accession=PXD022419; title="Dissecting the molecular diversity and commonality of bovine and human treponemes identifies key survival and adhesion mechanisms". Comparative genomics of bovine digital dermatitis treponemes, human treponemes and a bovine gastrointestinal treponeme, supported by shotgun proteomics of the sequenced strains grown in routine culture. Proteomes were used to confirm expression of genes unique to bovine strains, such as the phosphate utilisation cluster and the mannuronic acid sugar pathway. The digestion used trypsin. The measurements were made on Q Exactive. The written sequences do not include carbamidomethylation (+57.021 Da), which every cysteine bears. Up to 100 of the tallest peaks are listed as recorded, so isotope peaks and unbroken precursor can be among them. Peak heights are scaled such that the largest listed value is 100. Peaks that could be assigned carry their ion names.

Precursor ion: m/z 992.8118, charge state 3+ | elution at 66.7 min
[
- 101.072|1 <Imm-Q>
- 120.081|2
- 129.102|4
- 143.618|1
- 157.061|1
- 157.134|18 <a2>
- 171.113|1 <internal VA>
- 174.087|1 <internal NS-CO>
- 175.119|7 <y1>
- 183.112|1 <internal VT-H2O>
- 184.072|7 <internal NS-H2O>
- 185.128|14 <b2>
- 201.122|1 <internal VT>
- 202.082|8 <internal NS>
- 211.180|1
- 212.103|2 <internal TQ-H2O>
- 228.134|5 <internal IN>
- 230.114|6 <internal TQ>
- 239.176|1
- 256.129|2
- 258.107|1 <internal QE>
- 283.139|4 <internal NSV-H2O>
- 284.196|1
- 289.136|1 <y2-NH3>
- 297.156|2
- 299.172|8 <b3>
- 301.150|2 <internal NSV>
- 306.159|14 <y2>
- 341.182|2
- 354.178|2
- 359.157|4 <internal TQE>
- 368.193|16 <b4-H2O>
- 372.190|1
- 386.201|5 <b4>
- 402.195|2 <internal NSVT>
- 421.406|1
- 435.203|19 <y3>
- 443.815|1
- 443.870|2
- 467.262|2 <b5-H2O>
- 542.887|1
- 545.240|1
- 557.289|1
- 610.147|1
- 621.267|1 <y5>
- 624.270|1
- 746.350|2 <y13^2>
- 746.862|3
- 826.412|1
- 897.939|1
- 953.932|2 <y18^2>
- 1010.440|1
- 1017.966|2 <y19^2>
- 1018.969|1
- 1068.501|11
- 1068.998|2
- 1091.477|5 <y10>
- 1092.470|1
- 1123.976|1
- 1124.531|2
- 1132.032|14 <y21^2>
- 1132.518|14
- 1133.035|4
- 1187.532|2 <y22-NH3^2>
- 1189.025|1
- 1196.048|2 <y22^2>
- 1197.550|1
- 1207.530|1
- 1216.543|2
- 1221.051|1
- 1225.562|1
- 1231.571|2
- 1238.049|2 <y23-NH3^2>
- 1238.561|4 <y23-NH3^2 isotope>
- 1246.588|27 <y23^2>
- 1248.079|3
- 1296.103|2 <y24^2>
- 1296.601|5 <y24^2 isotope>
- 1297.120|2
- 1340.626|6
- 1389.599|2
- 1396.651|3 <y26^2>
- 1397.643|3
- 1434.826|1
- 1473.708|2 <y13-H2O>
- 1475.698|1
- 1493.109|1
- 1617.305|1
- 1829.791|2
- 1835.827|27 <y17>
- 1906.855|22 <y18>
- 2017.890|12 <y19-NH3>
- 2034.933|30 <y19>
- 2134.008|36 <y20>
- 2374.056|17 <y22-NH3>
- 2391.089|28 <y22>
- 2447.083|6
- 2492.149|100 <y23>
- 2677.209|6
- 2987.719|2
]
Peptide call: AINSVTQEVQAGSAEMLRGGEQVADEMR - 99%
Modifications: none
Chemical formula: C120H202N38O46S2
Theoretical neutral mass: 2975.4077 Da
Precursor neutral mass: 2975.414 Da
Order not shown by the fragments: A1-I2, G12-E15, M16-R18, G19-V23, A24-D25